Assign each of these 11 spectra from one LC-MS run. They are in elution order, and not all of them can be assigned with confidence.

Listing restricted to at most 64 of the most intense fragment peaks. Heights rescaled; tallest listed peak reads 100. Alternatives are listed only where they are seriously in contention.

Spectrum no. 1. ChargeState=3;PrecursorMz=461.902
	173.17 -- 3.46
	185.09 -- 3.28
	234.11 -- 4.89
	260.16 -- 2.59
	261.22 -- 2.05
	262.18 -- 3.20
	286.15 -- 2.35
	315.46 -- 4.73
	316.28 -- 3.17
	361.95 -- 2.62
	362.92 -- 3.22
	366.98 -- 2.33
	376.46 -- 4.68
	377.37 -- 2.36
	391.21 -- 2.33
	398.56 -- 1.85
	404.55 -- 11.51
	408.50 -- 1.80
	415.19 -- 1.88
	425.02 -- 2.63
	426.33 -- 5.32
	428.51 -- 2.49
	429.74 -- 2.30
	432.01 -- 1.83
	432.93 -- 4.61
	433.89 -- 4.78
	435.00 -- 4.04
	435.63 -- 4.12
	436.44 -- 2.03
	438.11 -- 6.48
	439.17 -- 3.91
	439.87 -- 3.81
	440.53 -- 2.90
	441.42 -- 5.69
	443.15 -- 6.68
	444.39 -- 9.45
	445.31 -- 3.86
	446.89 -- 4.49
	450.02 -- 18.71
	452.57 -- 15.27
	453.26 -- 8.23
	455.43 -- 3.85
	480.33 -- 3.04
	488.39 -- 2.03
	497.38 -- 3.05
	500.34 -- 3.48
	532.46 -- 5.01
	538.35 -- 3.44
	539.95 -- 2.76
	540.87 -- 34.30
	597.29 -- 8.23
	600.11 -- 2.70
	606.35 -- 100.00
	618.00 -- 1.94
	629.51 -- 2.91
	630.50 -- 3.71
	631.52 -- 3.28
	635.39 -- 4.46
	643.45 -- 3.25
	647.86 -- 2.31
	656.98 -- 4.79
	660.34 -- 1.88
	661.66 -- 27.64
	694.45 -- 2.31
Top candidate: ATMSENHLTLTR[+10.0083] - secure
Protein match: N-acetyltransferase family protein (NWMN_2596, A0A0H3KAT2) | Residues whose order the peaks leave open: A1-T2, E5-L8, T9-T11
Fragment ions: 173.17 b2 | 185.09 y1 | 391.21 b4 | 404.55 y10+++ | 500.34 y4 | 540.87 y9++ | 597.29 y10-H2O++ | 606.35 y10++

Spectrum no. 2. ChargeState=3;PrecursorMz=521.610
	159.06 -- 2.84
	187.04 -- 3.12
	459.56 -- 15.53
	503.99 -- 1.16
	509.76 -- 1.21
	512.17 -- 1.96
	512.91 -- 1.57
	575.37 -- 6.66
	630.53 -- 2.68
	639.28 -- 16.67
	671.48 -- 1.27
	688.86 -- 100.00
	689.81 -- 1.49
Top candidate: SVVQVEDNIER[+10.0083]EK[+8.0142] - probable
Protein match: Protein translocase subunit SecA 1 (secA1, A6QF62) | Residues whose order the peaks leave open: S1-V2, V5-K13
Fragment ions: 159.06 a2 | 187.04 b2 | 459.56 y11+++ | 575.37 y9++ | 630.53 y10-H2O++ | 639.28 y10++ | 688.86 y11++

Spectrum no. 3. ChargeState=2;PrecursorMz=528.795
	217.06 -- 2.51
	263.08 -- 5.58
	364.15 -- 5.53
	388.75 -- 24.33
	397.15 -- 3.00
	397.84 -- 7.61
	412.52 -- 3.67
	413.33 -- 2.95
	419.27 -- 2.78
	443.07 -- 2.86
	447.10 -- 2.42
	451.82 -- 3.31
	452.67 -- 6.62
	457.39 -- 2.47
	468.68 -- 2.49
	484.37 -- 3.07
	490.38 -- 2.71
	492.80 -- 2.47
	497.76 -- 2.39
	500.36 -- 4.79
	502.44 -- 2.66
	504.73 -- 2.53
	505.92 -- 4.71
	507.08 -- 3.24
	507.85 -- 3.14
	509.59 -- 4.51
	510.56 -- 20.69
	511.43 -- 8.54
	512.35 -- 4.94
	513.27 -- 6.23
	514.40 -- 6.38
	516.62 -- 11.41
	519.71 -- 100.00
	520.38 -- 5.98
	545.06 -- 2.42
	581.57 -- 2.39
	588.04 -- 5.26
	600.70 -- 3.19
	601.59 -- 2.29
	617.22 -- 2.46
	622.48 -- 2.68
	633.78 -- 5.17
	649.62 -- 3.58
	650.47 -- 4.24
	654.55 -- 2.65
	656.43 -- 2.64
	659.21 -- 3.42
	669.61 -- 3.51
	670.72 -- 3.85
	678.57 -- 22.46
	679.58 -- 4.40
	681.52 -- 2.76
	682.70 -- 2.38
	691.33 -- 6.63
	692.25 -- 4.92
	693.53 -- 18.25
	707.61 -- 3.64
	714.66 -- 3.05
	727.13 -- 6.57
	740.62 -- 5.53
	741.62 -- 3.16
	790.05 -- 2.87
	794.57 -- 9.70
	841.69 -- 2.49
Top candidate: no confident match

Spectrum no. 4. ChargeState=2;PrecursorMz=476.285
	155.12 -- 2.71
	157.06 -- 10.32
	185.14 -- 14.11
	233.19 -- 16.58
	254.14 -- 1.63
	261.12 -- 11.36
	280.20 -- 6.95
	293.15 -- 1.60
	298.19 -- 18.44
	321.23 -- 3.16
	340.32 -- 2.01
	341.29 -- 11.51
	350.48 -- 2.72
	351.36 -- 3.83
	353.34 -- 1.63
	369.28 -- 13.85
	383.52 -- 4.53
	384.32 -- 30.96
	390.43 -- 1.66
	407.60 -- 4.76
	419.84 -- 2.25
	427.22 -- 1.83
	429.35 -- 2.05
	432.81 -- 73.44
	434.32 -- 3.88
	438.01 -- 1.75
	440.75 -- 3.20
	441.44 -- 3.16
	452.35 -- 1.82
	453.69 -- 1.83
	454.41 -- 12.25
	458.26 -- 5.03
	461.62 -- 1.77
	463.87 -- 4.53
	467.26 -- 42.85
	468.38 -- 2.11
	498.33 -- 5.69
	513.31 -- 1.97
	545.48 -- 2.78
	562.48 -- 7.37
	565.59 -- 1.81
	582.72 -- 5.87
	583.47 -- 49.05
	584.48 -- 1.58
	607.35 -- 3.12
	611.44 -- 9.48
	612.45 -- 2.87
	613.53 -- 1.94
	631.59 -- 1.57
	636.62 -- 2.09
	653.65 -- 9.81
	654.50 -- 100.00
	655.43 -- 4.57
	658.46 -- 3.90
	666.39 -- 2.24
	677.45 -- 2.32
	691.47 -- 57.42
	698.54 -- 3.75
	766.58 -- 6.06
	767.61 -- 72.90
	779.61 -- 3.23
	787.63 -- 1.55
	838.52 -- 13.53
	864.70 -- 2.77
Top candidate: SPLAEISVK[+8.0142] - secure
Protein match: HTH-type transcriptional regulator SarZ (sarZ, Q99RP3) | Residues whose order the peaks leave open: none
Fragment ions: 155.12 y1 | 157.06 a2 | 185.14 b2 | 280.20 b3-H2O | 298.19 b3 | 341.29 y3 | 351.36 b4-H2O | 369.28 b4 | 384.32 y7++ | 432.81 y8++ | 454.41 y4 | 467.26 parent-H2O++ | 498.33 b5 | 583.47 y5 | 584.48 y5 iso1 | 611.44 b6 | 612.45 b6 iso1 | 654.50 y6 | 655.43 y6 iso1 | 698.54 b7 | 767.61 y7 | 779.61 b8-H2O | 864.70 y8

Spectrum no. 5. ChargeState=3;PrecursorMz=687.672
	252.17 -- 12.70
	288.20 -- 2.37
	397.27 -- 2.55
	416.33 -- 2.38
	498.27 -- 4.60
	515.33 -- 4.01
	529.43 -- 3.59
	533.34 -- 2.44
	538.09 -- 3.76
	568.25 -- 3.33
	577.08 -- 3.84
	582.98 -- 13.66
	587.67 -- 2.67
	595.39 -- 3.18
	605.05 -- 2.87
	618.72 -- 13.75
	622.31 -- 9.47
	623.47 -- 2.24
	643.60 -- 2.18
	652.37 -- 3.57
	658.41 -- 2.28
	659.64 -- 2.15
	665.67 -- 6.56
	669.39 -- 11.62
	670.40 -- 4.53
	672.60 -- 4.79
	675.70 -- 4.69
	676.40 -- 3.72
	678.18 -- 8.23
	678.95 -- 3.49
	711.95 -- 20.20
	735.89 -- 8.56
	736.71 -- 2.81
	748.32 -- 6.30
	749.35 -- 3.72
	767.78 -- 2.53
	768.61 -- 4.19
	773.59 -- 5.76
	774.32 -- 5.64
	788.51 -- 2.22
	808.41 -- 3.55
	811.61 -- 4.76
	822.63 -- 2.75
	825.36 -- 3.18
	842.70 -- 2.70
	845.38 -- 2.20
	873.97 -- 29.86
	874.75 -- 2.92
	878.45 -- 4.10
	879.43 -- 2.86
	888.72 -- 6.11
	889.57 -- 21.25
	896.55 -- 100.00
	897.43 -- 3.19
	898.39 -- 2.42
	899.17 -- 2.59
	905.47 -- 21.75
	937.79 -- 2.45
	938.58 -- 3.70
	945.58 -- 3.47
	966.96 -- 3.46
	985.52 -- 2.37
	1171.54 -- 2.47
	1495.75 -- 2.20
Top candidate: QGEPNLWTGR[+10.0083]LDSETDPK[+8.0142] - probable
Protein match: Formimidoylglutamase (hutG, A6QJH5) | Residues whose order the peaks leave open: P4-N5, G9-D16, P17-K18
Fragment ions: 252.17 y2 | 568.25 y10++ | 582.98 y15+++ | 618.72 y11++ | 622.31 b6-NH3 | 623.47 b6-NH3 iso1 | 711.95 y12++ | 768.61 y13++ | 808.41 b7-NH3 | 873.97 y15++ | 896.55 b16-H2O++ | 905.47 b16++ | 938.58 y16++ | 966.96 y17++

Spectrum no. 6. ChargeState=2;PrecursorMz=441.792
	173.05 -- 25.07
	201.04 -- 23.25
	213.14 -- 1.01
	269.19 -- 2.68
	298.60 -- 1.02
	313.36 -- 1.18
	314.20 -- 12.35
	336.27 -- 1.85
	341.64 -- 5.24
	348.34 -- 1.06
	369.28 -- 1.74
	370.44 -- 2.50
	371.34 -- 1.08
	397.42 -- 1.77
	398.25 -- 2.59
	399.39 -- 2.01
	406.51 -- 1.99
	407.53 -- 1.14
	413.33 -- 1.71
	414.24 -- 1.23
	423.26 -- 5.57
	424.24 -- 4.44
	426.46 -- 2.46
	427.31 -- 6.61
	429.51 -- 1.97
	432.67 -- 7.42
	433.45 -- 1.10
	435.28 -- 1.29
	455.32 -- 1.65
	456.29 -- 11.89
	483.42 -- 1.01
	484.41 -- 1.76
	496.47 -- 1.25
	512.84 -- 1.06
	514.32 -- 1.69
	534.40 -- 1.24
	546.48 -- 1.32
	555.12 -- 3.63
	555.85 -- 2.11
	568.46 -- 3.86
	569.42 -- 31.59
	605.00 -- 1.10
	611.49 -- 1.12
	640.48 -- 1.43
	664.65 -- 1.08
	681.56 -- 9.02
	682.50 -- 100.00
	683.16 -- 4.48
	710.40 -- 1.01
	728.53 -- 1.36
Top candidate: SLLLSLTK[+8.0142] - secure
Protein match: Heptaprenyl diphosphate synthase component II (hepT, A0A0H3K8L1) | Residues whose order the peaks leave open: S5-K8
Fragment ions: 173.05 a2 | 201.04 b2 | 314.20 b3 | 398.25 y7++ | 427.31 b4 | 456.29 y4 | 569.42 y5 | 682.50 y6

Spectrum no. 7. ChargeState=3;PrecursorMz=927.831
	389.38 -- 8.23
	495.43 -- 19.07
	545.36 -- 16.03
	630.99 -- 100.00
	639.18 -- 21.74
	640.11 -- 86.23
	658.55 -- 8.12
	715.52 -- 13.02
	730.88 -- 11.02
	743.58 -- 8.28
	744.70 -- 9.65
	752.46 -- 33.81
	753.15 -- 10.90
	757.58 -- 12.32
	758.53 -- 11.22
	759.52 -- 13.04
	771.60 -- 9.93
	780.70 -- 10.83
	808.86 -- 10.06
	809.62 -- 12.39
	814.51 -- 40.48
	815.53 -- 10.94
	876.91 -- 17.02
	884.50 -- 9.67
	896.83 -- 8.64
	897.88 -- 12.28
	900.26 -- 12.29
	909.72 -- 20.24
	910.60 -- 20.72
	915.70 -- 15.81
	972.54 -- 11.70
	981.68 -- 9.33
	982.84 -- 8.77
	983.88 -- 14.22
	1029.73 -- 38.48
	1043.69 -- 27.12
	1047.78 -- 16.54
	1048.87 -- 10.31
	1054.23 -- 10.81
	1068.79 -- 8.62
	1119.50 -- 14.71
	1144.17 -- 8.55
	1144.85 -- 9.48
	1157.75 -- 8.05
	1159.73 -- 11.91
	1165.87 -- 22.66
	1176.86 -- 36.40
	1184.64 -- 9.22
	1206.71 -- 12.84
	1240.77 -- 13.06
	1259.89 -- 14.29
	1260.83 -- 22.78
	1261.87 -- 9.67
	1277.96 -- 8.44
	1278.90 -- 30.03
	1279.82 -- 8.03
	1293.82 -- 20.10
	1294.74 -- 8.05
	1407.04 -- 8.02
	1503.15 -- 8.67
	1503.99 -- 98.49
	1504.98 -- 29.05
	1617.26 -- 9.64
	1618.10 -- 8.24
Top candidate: NR[+10.0083]VDGYVTNK[+8.0142]LPLSYNGTIIDQFK[+8.0142] - secure
Protein match: Aminopeptidase PepS (pepS, A0A0H3K9D2) | Residues whose order the peaks leave open: N1-D4, G5-Y6, N16-T18, F23-K24
Fragment ions: 495.43 b4 | 545.36 y4 | 640.11 b11++ | 658.55 y5 | 715.52 b6 | 752.46 y13++ | 771.60 y6 | 814.51 b7 | 815.53 b7 iso1 | 876.91 b23+++ or y15++ | 915.70 b8 | 1029.73 b9 | 1043.69 y9 | 1119.50 b20++ | 1144.17 y20++ | 1165.87 b10 | 1176.86 b21++ | 1206.71 y10 | 1240.77 b22++ | 1260.83 b11-H2O | 1278.90 b11 | 1279.82 b11 iso1 | 1293.82 y11 | 1294.74 y11 iso1 | 1407.04 y12 | 1503.99 y13 | 1504.98 y13 iso1

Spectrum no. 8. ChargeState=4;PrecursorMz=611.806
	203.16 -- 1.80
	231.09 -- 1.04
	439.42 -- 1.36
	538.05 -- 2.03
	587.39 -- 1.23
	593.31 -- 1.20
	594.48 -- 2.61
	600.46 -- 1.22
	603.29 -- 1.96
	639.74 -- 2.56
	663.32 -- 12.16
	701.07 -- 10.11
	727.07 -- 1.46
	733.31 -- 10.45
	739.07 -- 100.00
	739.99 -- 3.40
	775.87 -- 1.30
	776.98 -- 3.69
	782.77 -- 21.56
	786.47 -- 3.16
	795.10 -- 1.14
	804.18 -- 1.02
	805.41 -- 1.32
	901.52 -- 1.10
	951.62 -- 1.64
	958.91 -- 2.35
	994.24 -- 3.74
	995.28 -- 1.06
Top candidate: VMNLANTHLFNDDHYFIFPK[+8.0142] - probable
Protein match: Uncharacterized protein (NWMN_0641, A0A0H3KEX5) | Residues whose order the peaks leave open: V1-M2, A5-D12, D13-K20
Fragment ions: 538.05 y8++ | 663.32 y16+++ | 701.07 y17+++ | 739.07 y18+++ | 782.77 y12++ or y19+++ | 994.24 y16++

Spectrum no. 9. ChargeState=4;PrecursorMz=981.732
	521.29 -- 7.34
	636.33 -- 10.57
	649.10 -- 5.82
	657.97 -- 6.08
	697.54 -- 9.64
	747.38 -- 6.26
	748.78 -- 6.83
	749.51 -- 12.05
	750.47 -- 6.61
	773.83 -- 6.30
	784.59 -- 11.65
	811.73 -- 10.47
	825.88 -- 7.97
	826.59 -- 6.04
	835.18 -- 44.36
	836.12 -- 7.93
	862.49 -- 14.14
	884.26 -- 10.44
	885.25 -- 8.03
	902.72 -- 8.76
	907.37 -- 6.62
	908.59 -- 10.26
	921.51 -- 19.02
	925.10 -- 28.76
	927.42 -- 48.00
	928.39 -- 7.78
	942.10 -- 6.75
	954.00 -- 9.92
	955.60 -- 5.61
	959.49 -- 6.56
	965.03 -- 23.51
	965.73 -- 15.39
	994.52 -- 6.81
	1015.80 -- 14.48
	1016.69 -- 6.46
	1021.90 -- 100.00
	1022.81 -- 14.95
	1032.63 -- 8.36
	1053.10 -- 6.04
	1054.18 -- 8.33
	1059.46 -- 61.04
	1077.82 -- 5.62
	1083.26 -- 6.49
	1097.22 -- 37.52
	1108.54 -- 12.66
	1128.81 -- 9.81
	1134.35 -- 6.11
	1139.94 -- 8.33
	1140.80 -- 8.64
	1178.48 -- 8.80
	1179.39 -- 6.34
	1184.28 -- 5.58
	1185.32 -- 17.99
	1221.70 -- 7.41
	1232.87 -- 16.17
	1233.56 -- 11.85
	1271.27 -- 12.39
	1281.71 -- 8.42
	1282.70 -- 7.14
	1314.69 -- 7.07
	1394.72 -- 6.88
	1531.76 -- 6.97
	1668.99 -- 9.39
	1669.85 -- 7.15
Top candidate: IDYDELIIGLGC[+57.0215]EDK[+8.0142]YHNVPGAEEYTHSIQTLSK[+8.0142] - secure
Protein match: Type II NADH:quinone oxidoreductase (NWMN_0809, A0A0H3K7R5) | Residues whose order the peaks leave open: D2-Y3, D4-E5, I8-G9, G11-C12, E13-V19, P20-E23, E24-T26, I29-K34
Fragment ions: 636.33 b5 | 657.97 y11++ | 697.54 y6 | 749.51 b6 | 750.47 b6 iso1 | 784.59 y7 | 835.18 y15++ | 862.49 b7 | 921.51 y8 | 927.42 y24+++ | 965.03 y25+++ | 1021.90 y27+++ or b17++ | 1032.63 b9 | 1059.46 y28+++ | 1097.22 y29+++ | 1128.81 b19++ | 1178.48 y31+++ | 1232.87 y32+++ or b22-NH3++ | 1271.27 y33+++ | 1281.71 y22++ | 1314.69 y11 | 1531.76 y27++ | 1668.99 y15 | 1669.85 y15 iso1

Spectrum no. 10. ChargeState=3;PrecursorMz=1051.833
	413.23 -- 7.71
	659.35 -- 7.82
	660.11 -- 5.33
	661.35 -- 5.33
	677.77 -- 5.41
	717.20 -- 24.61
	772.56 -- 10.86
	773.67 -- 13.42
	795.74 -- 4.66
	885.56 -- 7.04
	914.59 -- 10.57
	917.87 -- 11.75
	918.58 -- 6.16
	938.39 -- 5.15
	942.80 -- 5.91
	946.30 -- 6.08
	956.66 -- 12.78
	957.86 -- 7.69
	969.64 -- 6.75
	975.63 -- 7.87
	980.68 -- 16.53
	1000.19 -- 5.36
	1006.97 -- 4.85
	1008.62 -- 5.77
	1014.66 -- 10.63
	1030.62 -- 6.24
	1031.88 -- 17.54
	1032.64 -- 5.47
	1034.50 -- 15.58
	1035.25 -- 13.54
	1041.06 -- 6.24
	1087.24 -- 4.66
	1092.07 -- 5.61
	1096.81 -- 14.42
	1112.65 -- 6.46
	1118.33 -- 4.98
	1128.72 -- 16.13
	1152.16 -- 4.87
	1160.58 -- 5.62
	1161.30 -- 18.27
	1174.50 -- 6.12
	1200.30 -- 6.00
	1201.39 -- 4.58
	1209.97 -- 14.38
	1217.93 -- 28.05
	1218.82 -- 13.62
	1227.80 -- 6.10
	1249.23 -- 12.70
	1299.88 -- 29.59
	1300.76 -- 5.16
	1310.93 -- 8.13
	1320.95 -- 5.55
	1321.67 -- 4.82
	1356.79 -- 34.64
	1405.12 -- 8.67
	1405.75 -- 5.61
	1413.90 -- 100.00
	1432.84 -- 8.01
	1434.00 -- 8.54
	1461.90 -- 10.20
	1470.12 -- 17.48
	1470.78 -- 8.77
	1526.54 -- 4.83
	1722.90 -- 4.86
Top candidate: NTINNYNEELDSSNIPEHIAIIMDGNGR[+10.0083] - probable
Protein match: Isoprenyl transferase (uppS, P60476) | Residues whose order the peaks leave open: N1-T2, I3-Y6, L10-D11, S12-N14, P16-I19, M23-D24, G25-R28
Fragment ions: 413.23 y4 | 659.35 y6 | 717.20 y13++ | 772.56 y7 | 773.67 y14++ | 885.56 y8 | 917.87 y17++ | 938.39 y9-H2O | 946.30 b8-NH3 | 956.66 y9 | 957.86 y9 iso1 | 1031.88 y19++ | 1160.58 y21++ | 1217.93 y22++ | 1432.84 y13 | 1434.00 y13 iso1 | 1470.12 y26++

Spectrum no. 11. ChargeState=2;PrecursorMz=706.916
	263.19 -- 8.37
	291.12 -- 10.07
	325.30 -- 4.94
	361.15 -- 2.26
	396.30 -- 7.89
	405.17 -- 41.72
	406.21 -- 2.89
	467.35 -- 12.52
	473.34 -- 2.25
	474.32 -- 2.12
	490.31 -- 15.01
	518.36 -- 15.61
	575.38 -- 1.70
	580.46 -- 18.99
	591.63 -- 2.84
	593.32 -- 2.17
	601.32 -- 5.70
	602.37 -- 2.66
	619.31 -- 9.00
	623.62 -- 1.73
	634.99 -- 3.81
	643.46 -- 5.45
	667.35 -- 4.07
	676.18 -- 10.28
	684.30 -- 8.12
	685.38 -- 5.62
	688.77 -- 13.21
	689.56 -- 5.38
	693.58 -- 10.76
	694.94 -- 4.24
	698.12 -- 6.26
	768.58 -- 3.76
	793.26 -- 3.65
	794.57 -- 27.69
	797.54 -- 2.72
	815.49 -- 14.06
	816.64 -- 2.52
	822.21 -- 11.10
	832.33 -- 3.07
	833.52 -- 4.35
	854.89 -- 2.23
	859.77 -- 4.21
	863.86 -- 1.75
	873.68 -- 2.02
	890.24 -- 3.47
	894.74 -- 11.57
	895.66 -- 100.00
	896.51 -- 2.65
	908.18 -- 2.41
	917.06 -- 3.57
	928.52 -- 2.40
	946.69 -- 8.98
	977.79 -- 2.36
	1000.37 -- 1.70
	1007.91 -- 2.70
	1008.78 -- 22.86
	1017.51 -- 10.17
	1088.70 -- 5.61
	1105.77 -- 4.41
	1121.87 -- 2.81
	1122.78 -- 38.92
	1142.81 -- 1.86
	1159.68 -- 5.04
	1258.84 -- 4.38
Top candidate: no confident match

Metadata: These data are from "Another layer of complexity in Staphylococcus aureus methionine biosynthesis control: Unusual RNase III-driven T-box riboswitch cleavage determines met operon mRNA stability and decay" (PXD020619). Source organism: Staphylococcus aureus subsp. aureus str. Newman. The digesting enzyme was trypsin. The spectra were recorded with CID fragmentation. Expect fragment mass errors of up to 0.5 m/z.